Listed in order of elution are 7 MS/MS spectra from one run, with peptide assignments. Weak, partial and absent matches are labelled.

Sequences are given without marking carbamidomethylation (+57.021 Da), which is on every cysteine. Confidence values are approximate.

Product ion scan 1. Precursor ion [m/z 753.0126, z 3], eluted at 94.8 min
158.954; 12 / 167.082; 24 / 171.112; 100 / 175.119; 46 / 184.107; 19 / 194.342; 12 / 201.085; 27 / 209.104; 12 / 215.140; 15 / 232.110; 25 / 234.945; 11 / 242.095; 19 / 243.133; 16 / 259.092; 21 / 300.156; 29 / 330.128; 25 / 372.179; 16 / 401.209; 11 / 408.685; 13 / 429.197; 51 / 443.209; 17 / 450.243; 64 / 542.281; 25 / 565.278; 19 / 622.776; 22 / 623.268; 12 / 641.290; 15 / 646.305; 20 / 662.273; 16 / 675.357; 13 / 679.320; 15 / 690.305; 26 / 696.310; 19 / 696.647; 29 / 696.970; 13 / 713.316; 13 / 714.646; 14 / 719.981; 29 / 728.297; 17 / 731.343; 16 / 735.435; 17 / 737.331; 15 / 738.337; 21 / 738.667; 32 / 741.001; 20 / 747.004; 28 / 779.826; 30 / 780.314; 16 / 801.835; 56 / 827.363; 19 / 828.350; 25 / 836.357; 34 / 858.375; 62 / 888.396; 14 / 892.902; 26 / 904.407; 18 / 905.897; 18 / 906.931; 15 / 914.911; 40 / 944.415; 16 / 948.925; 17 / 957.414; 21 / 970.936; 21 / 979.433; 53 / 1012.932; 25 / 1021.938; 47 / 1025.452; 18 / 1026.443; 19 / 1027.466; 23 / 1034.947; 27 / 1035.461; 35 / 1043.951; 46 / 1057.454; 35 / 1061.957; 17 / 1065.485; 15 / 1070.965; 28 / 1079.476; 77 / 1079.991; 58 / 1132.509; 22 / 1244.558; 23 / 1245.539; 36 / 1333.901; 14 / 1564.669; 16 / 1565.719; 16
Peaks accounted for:
  175.119 y1 +R
  450.243 y3 +FQ
  565.278 y4 +D
  679.320 y5 +N
  408.685 y6 2+ +H
  944.415 y8 +GA
  1132.509 y10 +ST
  728.297 y13 2+ +GE(+37.95)V
  801.835 y14 2+ +F
  858.375 y15 2+ +I
  914.911 y16 2+ +I
  979.433 y17 2+ +E
  1043.951 y18 2+ +E
  696.310 y18 3+
  1079.476 y19 2+ +A
  171.112 b2 +VA
  300.156 b3 +E
  429.197 b4 +E
  542.281 b5 +I
  1026.443 b9
  904.407 b17 2+
  1027.466 y9-H2O
  905.897 y16-H2O 2+
  970.936 y17-NH3 2+
  1034.947 y18-H2O 2+
  1035.461 y18-NH3 2+
  1070.965 y19-NH3 2+
  747.004 parent-H2O 3+
  201.085 internal AE
  209.104 internal AH
  215.140 internal EI-CO
  243.133 internal EI
  259.092 internal EE
  330.128 internal AEE
  443.209 internal AEEI
  696.647 y18 3+ 13C
Top hit: VAEEIIFGEVSTGAHNDFQR + a calcium ion in place of two protons (+37.947 Da) (site open) (confidence 90%)

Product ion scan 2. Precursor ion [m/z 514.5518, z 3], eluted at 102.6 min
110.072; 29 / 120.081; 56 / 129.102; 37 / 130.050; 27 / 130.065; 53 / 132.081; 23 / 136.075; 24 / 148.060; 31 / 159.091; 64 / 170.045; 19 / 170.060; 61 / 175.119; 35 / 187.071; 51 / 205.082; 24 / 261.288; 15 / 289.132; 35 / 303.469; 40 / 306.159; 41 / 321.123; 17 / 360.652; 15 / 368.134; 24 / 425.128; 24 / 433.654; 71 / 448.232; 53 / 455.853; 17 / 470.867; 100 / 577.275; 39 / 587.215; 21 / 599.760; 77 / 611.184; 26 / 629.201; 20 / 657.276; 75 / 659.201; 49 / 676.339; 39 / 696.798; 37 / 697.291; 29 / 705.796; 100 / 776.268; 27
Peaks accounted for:
  175.119 y1 +R
  306.159 y2 +M
  448.232 y4 +AA
  577.275 y5 +E
  676.339 y6 +V
  599.760 y11 2+
  657.276 y12 2+ +D
  705.796 y13 2+ +P
  470.867 y13 3+
  289.132 y2-NH3
  696.798 y13-H2O 2+
  697.291 y13-NH3 2+
Top hit: MPDLNAADVEAAMR and a calcium ion in place of two protons (+37.947 Da), position not fixed by the fragments (confidence 90%)

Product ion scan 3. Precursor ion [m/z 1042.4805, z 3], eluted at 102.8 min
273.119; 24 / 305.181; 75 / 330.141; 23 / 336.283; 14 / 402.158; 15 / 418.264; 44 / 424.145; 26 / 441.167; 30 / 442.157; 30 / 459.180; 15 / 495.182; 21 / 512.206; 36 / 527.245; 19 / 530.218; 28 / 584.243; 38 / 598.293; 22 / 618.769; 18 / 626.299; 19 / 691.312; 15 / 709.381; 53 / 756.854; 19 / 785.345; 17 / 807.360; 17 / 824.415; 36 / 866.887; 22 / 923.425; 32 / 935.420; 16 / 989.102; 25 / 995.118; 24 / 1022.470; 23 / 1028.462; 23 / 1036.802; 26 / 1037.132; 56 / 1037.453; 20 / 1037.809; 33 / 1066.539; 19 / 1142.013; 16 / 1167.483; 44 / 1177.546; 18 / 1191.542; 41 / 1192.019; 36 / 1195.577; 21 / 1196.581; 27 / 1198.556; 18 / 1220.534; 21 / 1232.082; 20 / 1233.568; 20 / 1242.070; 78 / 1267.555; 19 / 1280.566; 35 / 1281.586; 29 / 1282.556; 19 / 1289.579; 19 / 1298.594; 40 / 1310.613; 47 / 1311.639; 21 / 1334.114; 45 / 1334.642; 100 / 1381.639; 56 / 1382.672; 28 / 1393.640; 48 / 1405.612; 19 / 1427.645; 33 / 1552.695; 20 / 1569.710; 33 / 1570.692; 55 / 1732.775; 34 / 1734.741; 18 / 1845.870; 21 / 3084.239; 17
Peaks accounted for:
  305.181 y3 +TGK
  418.264 y4 +L
  709.381 y6 +YQ
  824.415 y7 +D
  1066.539 y9 +NK
  1195.577 y10 +E
  598.293 y10 2+
  1310.613 y11 +D
  1381.639 y12 +A
  756.854 y13 2+ +M
  1569.710 y14 +G
  785.345 y14 2+
  1732.775 y15 +Y
  866.887 y15 2+
  1845.870 y16 +L
  923.425 y16 2+
  1191.542 y21 2+
  1242.070 y22 2+ +T
  1298.594 y23 2+ +L
  1334.114 y24 2+ +A
  273.119 b3 +SGQ
  330.141 b4 +G
  459.180 b5 +E
  530.218 b6 +A
  1167.483 b12
  1280.566 b13 +I
  1393.640 b14 +L
  1552.695 y14-NH3
  1233.568 y22-NH3 2+
  1289.579 y23-H2O 2+
  441.167 b5-H2O
  442.157 b5-NH3
  512.206 b6-H2O
  1036.802 parent-NH3 3+
  1037.132 parent-NH3 3+ 13C
  1196.581 y10 13C
Top hit: SGQGEALTTDNAILYGMADENKDYQLTGK with a sodium ion in place of a proton (+21.982 Da) (unlocalised) (confidence 90%)

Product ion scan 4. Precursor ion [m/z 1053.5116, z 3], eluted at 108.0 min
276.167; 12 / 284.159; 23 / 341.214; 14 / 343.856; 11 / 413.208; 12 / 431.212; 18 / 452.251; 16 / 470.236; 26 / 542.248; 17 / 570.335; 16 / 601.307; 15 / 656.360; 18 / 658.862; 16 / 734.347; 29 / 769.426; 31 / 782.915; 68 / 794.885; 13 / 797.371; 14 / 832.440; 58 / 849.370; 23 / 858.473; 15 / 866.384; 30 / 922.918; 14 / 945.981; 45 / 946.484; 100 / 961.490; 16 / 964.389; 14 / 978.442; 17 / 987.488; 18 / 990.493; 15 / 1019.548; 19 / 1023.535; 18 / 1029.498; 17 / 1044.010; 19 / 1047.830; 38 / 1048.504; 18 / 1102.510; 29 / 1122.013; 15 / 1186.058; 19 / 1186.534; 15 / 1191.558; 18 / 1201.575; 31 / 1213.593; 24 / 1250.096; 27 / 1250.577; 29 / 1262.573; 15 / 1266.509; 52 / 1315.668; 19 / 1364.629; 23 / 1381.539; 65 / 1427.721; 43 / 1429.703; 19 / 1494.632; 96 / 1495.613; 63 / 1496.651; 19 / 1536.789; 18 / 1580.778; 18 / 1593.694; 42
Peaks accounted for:
  413.208 y3 +HEK
  470.236 y4 +G
  734.347 y6 +YT
  849.370 y7 +D
  1266.509 y11
  1381.539 y12 +D
  1494.632 y13 +I
  1593.694 y14 +V
  1186.058 y21 2+
  1250.096 y22 2+ +K
  431.212 b4
  987.488 b9
  1102.510 b10 +D
  1201.575 b11 +V
  601.307 b11 2+
  782.915 b14 2+ +ILH
  832.440 b15 2+ +V
  946.484 b17 2+ +ID
  284.159 b3-H2O
  542.248 b5-H2O
  1364.629 b25-NH3 2+
Top hit: STLEEVKEADVILHVIDSSNEDYTGHEK with an M+1 precursor (confidence 99%)
Elemental formula: C135H213N35O52

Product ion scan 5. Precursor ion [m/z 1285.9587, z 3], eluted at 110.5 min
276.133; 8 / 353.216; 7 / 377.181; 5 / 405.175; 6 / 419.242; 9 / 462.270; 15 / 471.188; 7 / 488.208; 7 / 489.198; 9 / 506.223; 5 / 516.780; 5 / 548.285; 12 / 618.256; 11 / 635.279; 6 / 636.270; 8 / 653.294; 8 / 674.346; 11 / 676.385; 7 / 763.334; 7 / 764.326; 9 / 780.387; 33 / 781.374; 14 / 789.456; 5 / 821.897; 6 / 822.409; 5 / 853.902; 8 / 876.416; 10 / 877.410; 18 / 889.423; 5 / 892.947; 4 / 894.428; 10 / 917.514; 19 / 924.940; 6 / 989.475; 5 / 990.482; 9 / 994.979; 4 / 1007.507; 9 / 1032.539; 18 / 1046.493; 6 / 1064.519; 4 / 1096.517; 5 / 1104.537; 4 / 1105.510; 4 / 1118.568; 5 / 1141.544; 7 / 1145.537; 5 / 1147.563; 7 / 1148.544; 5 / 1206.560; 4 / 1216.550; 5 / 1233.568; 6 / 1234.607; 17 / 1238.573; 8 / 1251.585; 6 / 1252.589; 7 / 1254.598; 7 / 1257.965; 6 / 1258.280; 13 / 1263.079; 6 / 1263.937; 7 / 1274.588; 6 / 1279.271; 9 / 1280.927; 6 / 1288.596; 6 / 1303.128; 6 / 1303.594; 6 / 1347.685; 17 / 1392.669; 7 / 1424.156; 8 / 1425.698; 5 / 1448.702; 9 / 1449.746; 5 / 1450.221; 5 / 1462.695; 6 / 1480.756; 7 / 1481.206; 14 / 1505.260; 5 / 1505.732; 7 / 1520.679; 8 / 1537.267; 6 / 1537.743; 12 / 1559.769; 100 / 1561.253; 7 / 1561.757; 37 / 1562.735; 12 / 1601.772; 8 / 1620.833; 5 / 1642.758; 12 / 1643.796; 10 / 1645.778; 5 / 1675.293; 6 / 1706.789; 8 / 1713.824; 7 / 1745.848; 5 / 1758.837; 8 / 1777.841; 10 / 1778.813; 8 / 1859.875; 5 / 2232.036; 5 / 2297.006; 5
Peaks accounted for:
  419.242 y3 +LMR
  548.285 y4 +E
  676.385 y5 +K
  789.456 y6 +L
  917.514 y7 +Q
  1032.539 y8 +D
  516.780 y8 2+
  1147.563 y9 +D
  1234.607 y10 +S
  1347.685 y11 +L
  674.346 y11 2+
  1462.695 y12 +D
  1559.769 y13 +P
  780.387 y13 2+
  1706.789 y14 +M(+15.99)
  853.902 y14 2+
  1777.841 y15 +A
  889.423 y15 2+
  924.940 y16 2+ +A
  989.475 y17 2+ +E
  1046.493 y18 2+ +N
  1145.537 y20 2+ +VV
  1238.573 y22 2+ +GE
  1481.206 y26 2+
  1537.743 y27 2+ +I
  1601.772 y28 2+ +Q
  1675.293 y29 2+ +F
  276.133 b2 +QF
  405.175 b3 +E
  506.223 b4 +T
  653.294 b5 +F
  894.428 b7 +QI
  1007.507 b8 +L
  1251.585 b10 +N(+0.98)E
  1148.544 b20 2+
  1254.598 b22 2+ +PD
  892.947 y16-CH4SO 2+
  488.208 b4-H2O
  489.198 b4-NH3
  635.279 b5-H2O
  636.270 b5-NH3
  763.334 b6-H2O
  764.326 b6-NH3
  876.416 b7-H2O
  877.410 b7-NH3
  990.482 b8-NH3
  1104.537 b9-H2O
  1105.510 b9-NH3
  1233.568 b10-H2O
  1745.848 b15-H2O
  994.979 b17-H2O 2+
  1645.778 b29-NH3 2+
  377.181 a3
  1252.589 b10 13C
Top hit: QFETFQILN(+0.98)EKGEVVNEAAM(+15.99)PDLSDDQLKELMR with an M+1 precursor (confidence 75%); or QFETFQILNEKGEVVN(+0.98)EAAM(+15.99)PDLSDDQLKELMR with an M+1 precursor (confidence 15%)

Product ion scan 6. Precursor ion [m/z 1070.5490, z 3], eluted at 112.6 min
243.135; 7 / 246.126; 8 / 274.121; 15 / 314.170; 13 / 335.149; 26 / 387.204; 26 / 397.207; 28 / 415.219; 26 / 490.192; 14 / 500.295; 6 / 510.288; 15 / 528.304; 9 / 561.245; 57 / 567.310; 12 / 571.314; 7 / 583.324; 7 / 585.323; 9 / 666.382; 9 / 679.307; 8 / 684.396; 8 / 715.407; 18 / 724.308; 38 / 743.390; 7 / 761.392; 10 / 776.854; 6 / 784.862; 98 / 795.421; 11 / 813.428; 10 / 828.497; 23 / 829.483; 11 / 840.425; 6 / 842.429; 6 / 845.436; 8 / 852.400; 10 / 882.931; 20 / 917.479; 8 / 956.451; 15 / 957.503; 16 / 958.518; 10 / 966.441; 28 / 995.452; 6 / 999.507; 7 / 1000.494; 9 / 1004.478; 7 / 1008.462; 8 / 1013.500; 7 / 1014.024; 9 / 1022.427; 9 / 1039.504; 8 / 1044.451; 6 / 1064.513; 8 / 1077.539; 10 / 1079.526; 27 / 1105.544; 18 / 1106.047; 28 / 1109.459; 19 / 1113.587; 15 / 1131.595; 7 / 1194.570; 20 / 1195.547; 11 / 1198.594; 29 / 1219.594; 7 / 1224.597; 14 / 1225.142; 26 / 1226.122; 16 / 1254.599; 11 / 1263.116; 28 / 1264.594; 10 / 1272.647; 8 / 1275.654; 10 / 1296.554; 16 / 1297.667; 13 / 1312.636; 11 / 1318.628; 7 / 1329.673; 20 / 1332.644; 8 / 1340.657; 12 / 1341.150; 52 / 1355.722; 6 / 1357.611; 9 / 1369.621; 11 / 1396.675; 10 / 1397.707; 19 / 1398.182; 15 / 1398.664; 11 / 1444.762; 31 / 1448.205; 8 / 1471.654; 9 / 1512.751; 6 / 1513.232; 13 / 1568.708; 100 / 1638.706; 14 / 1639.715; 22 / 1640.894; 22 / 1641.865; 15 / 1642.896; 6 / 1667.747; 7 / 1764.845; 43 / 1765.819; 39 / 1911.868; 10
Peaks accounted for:
  335.149 y2 +CR
  561.245 y4 +PE
  724.308 y5 +Y
  852.400 y6 +K
  966.441 y7 +N
  1079.526 y8 +I
  1194.570 y9 +D
  1357.611 y10 +Y
  679.307 y10 2+
  1471.654 y11 +N
  1568.708 y12 +P
  784.862 y12 2+
  1764.845 y14 +PV
  882.931 y14 2+
  1911.868 y15 +F
  956.451 y15 2+
  1105.544 y18 2+ +GKL
  1198.594 y19 2+ +W
  1263.116 y20 2+ +E
  1312.636 y21 2+ +V
  1341.150 y22 2+ +G
  1397.707 y23 2+ +L
  1448.205 y24 2+ +T
  1512.751 y25 2+ +E
  314.170 b3 +ALE
  415.219 b4 +T
  528.304 b5 +L
  585.323 b6 +G
  684.396 b7 +V
  813.428 b8 +E
  999.507 b9 +W
  1444.762 b13
  1640.894 b15 +PV
  1004.478 y16-NH3 2+
  1254.599 y20-NH3 2+
  1332.644 y22-NH3 2+
  397.207 b4-H2O
  510.288 b5-H2O
  567.310 b6-H2O
  666.382 b7-H2O
  795.421 b8-H2O
  1113.587 b20-NH3 2+
  1064.513 parent-NH3 3+
  243.135 internal LE
  490.192 internal PNYD
  1106.047 y18 2+ 13C
Top hit: ALETLGVEWGKLFPVPNYDINKYPECR with an M+1 precursor (confidence 99%)
Elemental formula: C148H222N36O42S

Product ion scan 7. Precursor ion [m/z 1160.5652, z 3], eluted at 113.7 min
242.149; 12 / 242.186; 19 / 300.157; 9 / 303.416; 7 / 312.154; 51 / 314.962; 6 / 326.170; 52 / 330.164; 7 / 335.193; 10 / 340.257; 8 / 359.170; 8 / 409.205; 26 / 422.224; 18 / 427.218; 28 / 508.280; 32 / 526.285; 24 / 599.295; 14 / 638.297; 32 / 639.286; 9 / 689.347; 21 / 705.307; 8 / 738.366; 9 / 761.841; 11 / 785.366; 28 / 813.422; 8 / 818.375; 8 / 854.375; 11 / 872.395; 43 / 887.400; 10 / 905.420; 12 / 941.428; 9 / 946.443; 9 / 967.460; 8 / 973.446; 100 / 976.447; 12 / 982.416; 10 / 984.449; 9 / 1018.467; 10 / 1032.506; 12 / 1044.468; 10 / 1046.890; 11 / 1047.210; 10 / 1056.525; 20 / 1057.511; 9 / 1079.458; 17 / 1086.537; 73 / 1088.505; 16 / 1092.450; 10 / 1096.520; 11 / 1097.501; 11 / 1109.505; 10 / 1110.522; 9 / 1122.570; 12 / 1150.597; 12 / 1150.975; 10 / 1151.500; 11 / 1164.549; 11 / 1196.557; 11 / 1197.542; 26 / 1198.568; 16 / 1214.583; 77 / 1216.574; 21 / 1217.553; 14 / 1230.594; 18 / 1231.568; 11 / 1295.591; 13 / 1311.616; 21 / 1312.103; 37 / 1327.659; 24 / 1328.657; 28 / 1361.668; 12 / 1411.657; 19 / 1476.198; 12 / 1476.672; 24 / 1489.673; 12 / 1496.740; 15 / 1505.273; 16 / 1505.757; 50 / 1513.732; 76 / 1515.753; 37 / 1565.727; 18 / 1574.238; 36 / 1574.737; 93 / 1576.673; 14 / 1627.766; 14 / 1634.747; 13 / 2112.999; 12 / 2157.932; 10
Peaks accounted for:
  335.193 y3 +TSK
  422.224 y4 +S
  638.297 y6 +SE
  785.366 y7 +F
  872.395 y8 +S
  973.446 y9 +T
  1086.537 y10 +I
  1214.583 y11 +Q
  1327.659 y12 +I
  1513.732 y14 +GE
  1056.525 y19 2+
  1311.616 y23 2+
  1411.657 y25 2+ +TV
  1476.198 y26 2+ +E
  1574.238 y28 2+ +PV
  330.164 b3 +DTI
  427.218 b4 +P
  526.285 b5 +V
  854.375 y8-H2O
  1196.557 y11-H2O
  1197.542 y11-NH3
  1565.727 y28-NH3 2+
  312.154 b3-H2O
  409.205 b4-H2O
  508.280 b5-H2O
  738.366 b7-H2O
  1216.574 b11-H2O
  1476.672 b13-NH3
  242.149 internal IQ
  300.157 internal IGE
  326.170 internal PVE
  689.347 internal PVETVY
  1328.657 y12 13C
  1574.737 y28 2+ 13C
Top hit: DTIPVETVYSEMKENNIGEIQITSFSESTSK with an M+3 precursor (confidence 98%)
Elemental formula: C149H238N36O57S

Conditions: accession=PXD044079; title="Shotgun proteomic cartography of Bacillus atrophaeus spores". Source species: Bacillus atrophaeus ATCC 9372. The sample: strain: ATCC 9372; material: spores; extract: SDS-PAGE single band, trypsin digest. The protein sample was treated with trypsin for digestion. Instrument = Q Exactive HF.